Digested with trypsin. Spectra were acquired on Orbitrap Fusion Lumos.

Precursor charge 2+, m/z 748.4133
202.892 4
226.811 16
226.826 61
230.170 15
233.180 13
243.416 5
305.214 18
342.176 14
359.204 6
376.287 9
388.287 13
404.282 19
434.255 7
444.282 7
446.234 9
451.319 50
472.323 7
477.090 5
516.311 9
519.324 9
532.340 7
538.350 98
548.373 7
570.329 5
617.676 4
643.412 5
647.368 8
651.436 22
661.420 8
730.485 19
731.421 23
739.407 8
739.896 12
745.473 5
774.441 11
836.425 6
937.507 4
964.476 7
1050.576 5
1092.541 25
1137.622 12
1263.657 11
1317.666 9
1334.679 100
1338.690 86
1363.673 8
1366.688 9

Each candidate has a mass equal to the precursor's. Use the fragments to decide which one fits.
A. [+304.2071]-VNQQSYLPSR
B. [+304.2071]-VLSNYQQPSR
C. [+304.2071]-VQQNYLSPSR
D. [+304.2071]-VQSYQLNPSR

Candidate C, [+304.2071]-VQQNYLSPSR. Matches among the b and y ions: 5 for A, 4 for B, 11 for C and 6 for D.

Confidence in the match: confident
What each peak is:
m/z 359.204: y(3)
m/z 446.234: y(4)
m/z 836.425: y(7)
m/z 964.476: y(8)
m/z 1092.541: y(9)
m/z 404.282: b(1)
m/z 532.340: b(2)
m/z 774.441: b(4)
m/z 937.507: b(5)
m/z 1050.576: b(6)
m/z 1137.622: b(7)
m/z 342.176: y(3)-NH3
m/z 376.287: a(1)
m/z 739.407: parent-H2O++
m/z 739.896: parent-NH3++
m/z 305.214: tag ion